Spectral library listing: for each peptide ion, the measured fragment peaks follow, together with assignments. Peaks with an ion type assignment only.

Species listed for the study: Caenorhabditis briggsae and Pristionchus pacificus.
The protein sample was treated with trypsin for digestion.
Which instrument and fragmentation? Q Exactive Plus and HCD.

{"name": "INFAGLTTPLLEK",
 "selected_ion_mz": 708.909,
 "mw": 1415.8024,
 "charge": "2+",
 "ms2": [[228.134, 100, "b2"], [971.578, 67, "y9"], [1042.615, 40, "y10"], [375.203, 40, "b3"], [801.472, 39, "y7"], [599.379, 30, "y5"], [1189.685, 29, "y11"], [700.423, 18, "y6"], [120.081, 15, "immonium F"], [211.108, 13, "b2-NH3"], [262.119, 12, "internal NF"], [914.556, 12, "y8"], [234.124, 10, "internal NF-CO"], [333.156, 10, "internal NFA"], [200.140, 9, "a2"], [219.113, 7, "internal FA"], [191.118, 7, "internal FA-CO"], [486.236, 7, "b5-NH3"], [503.260, 6, "b5"], [390.177, 6, "internal NFAG"], [389.242, 6, "y3"], [147.113, 6, "y1"], [446.241, 5, "b4"], [276.157, 5, "y2"], [1303.726, 5, "y12"], [276.134, 4, "internal FAG"], [258.145, 4, "y2-H2O"], [429.212, 4, "b4-NH3"], [475.267, 3, "a5"], [453.270, 3, "internal PLLE"], [616.344, 2, "b6"], [953.568, 2, "y9-H2O"], [358.176, 2, "b3-NH3"], [699.906, 2, "p-H2O++"], [418.245, 2, "a4"], [129.102, 2, "y1-H2O"], [130.087, 2, "y1-NH3"], [357.192, 2, "b3-H2O"], [588.354, 2, "a6"], [1024.607, 2, "y10-H2O"], [324.228, 2, "internal PLL"], [347.209, 1, "a3"], [581.368, 1, "y5-H2O"], [595.341, 1, "y11++"]]}
Match probability: 99%

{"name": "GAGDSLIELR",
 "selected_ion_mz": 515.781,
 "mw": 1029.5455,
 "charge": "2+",
 "ms2": [[129.066, 100, "b2"], [101.071, 93, "a2"], [530.330, 64, "y4"], [902.495, 58, "y8"], [730.446, 52, "y6"], [86.097, 50, "immonium L/I"], [417.246, 31, "y3"], [643.414, 29, "y5"], [288.203, 27, "y2"], [186.088, 24, "b3"], [506.775, 22, "p-H2O++"], [175.119, 19, "y1"], [301.115, 19, "b4"], [845.472, 16, "y7"], [173.056, 9, "internal GD"], [260.088, 9, "internal GDS"], [884.478, 7, "y8-H2O"], [199.180, 6, "internal LI-CO"], [201.124, 6, "internal SL"], [173.129, 6, "internal SL-CO"], [388.145, 6, "b5"], [442.747, 6, "y8-H2O++"], [370.137, 5, "b5-H2O"], [244.092, 5, "internal AGD"], [145.061, 5, "internal GD-CO"], [356.722, 4, "y6-H2O++"], [242.077, 4, "internal GDS-H2O"], [501.230, 4, "b6"], [227.175, 4, "internal LI"], [473.235, 4, "a6"], [283.105, 3, "b4-H2O"], [373.172, 3, "internal GDSL"], [203.066, 3, "internal DS"], [88.040, 2, "immonium D"], [271.176, 2, "y2-NH3"], [712.431, 2, "y6-H2O"]]}
Match probability: 99%

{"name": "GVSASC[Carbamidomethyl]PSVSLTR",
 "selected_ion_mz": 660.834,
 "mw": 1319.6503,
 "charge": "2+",
 "ms2": [[759.436, 100, "y7"], [1006.499, 40, "y9"], [919.467, 31, "y8"], [129.105, 25, "a2"], [157.100, 22, "b2"], [297.156, 17, "b4-H2O"], [226.119, 16, "b3-H2O"], [244.129, 15, "b3"], [1164.570, 15, "y11"], [460.238, 13, "y8++"], [476.283, 11, "y4"], [1077.534, 9, "y10"], [248.070, 8, "internal SC[Carbamidomethyl]"], [380.222, 6, "y7++"], [402.198, 6, "b5"], [651.827, 5, "p-H2O++"], [544.220, 5, "b6-H2O"], [315.166, 5, "b4"], [573.786, 4, "y11-H2O++"], [276.166, 4, "y2"], [582.787, 4, "y11++"], [562.225, 4, "b6"], [246.108, 4, "internal SAS"], [384.189, 4, "b5-H2O"], [406.140, 4, "internal SASC[Carbamidomethyl]"], [374.206, 3, "a5"], [534.235, 3, "a6"], [503.753, 3, "y9++"], [389.254, 2, "y3"], [575.354, 2, "y5"], [988.492, 2, "y9-H2O"]]}
Match probability: 99%

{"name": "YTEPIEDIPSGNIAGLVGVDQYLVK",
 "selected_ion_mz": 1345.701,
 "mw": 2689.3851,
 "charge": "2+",
 "ms2": [[1729.952, 100, "y17"], [455.214, 26, "internal PIED"], [961.453, 26, "b8"], [921.506, 24, "y8"], [943.442, 16, "b8-H2O"], [568.299, 15, "internal PIEDI"], [1149.124, 14, "y22++"], [1261.717, 14, "y12"], [848.368, 13, "b7"], [1190.689, 13, "y11"], [1020.574, 11, "y9"], [340.187, 9, "internal EPI"], [765.415, 9, "y6"], [1958.069, 7, "y19"], [1843.033, 7, "y18"], [865.481, 7, "y17++"], [830.358, 7, "b7-H2O"], [733.340, 6, "b6"], [650.388, 6, "y5"], [933.459, 6, "a8"], [2087.123, 5, "y20"], [1545.864, 5, "y15"], [1632.892, 4, "y16"], [1374.806, 4, "y13"], [1712.937, 4, "y17-NH3"], [359.266, 3, "y3"], [1429.697, 3, "b13"], [376.150, 3, "b3-H2O"], [1133.668, 3, "y10"], [211.144, 3, "internal PI"], [1711.932, 3, "y17-H2O"], [1769.898, 3, "b17"], [715.327, 3, "b6-H2O"], [469.239, 3, "internal PSGNI"], [246.182, 3, "y2"], [491.217, 2, "b4"], [1488.848, 2, "y14"]]}
Match probability: 99%